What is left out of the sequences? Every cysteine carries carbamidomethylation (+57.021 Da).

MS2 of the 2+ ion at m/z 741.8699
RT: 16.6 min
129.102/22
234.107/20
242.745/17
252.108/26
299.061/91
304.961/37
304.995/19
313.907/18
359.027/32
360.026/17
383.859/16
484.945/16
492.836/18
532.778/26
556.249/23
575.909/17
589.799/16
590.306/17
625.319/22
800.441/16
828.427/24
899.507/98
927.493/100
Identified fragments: y2 234.107 | y5 556.249 | b8 828.427 | b9 927.493 | b10^2+ 532.778 | b11^2+ 589.799 | b12^2+ 625.319 | b11^2+ 13C 590.306
Proposed peptides:
1) RGQASQSLVHNASQ (confidence 0.90)
Modified residues: none; Precursor mass error: -5.6 ppm; Explained intensity: 35%; Bond coverage: 5 of 13; Taxon: Mus musculus; Precursor neutral mass: 1481.725 Da

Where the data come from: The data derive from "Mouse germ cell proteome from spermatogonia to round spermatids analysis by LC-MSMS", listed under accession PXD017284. Source organism: Mus musculus. Experimental condition: material: male germ cells; fraction: fraction 2. For digestion, trypsin was used. These are HCD spectra acquired on Q Exactive HF.